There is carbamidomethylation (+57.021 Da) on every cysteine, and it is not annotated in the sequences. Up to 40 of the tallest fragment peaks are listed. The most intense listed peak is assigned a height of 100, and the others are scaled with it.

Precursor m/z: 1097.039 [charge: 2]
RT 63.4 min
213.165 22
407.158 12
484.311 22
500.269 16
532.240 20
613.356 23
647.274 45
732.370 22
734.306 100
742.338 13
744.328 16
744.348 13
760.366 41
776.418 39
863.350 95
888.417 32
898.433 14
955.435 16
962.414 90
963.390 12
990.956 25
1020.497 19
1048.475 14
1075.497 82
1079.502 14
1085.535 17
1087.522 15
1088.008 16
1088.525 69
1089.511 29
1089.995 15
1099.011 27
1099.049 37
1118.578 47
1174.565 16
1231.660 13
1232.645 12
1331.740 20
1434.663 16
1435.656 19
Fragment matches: y4 = 532.240, y5 +D = 647.274, y6 +S = 734.306, y7 +E = 863.350, y8 +V = 962.414, y9 +L = 1075.497, y10 +V = 1174.565, y16 2+ = 955.435, y17 2+ +A = 990.956, b5 = 484.311, b6 +E = 613.356, b7 +Y = 776.418, b10 +DQV = 1118.578, b11 +L = 1231.660, precursor-NH3 2+ = 1088.525, internal YDQ = 407.158
Assignment: LVALSEYDQVLVESDNENR
Chance of being right: 99%
Also possible: nothing close
Modified residues: none; Elemental formula: C93H149N25O36; Calculated monoisotopic mass: 2192.0597 Da; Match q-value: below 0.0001; Neutral mass: 2192.063 Da; Specificity: one end was not made by the enzyme

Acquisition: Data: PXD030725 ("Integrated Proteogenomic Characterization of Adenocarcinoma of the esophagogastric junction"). Organism: Homo sapiens. The sample: material: esophagogastric junction tissue. Cleaved with trypsin. MS used: autoflex.